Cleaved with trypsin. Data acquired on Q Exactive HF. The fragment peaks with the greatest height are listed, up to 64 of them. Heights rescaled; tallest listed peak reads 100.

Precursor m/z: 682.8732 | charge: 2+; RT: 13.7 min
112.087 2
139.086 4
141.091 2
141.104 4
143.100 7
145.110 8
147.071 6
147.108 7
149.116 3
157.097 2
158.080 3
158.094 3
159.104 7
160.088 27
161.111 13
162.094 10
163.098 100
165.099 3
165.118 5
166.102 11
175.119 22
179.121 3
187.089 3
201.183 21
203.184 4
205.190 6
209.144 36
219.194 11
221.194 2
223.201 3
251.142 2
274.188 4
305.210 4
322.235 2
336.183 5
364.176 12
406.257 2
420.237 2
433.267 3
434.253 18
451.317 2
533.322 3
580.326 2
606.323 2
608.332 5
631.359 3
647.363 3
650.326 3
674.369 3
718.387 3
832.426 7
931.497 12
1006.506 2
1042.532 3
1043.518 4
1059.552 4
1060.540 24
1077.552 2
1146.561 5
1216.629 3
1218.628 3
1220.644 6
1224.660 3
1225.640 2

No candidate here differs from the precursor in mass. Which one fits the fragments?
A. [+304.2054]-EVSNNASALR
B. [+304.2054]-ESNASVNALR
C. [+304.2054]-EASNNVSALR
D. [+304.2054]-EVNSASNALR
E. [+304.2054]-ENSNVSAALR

Candidate D. Matches (b and y ions) = 8 for A, 5 for B, 5 for C, 10 for D and 5 for E.

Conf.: 99%
Fragment ions: b8-NH3 (1060.540); y1 (175.119); b1 (434.253); y9 (931.497); y8 (832.426); b8-H2O (1059.552); whole tag (305.210); y7 (718.387); b2 (533.322); y1-NH3 (158.094); y6 (631.359); b3 (647.363); precursor-NH3^2 (674.369); a1 (406.257); b8 (1077.552); R-NH3 immonium (112.087); b7 (1006.506)